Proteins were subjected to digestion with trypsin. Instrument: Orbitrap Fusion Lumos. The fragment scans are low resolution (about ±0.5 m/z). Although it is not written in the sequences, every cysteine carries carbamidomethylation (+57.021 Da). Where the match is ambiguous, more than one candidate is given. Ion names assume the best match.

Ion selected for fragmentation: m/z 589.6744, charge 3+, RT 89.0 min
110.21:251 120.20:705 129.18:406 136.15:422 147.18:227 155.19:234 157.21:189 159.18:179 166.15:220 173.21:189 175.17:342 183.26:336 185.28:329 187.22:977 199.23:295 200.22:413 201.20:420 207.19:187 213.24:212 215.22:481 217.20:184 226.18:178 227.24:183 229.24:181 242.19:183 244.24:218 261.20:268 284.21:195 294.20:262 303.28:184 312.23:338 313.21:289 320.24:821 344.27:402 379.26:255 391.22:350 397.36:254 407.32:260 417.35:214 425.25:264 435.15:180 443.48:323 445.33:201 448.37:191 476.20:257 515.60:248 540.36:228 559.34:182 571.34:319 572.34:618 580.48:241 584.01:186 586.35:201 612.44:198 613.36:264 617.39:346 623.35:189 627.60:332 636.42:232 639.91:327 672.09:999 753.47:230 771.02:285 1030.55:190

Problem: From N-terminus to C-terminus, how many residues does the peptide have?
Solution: It has 16 residues.

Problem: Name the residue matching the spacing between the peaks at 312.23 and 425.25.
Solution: The interval measures 113.02 and matches leucine or isoleucine (L/I), residue mass 113.08.

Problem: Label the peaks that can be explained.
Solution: 129.18 (y1-H2O), 147.18 (y1), 183.26 (a2), 284.21 (a3), 294.20 (y2), 312.23 (b3), 344.27 (y9^3), 407.32 (y3), 425.25 (b4), 448.37 (y12^3), 572.34 (y10^2), 584.01 (prec-H2O^3), 617.39 (y5), 636.42 (y11^2), 672.09 (y12^2), 1030.55 (y9)

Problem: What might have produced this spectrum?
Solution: [-17.0265]-QVTIAQLADVKPLLM[+15.9949]K
Assignment confidence: 99%

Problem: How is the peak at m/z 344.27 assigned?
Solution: The peak at m/z 344.27 is the ion y9^3, which here means the last 9 residues (ADVKPLLMK), charge 3+.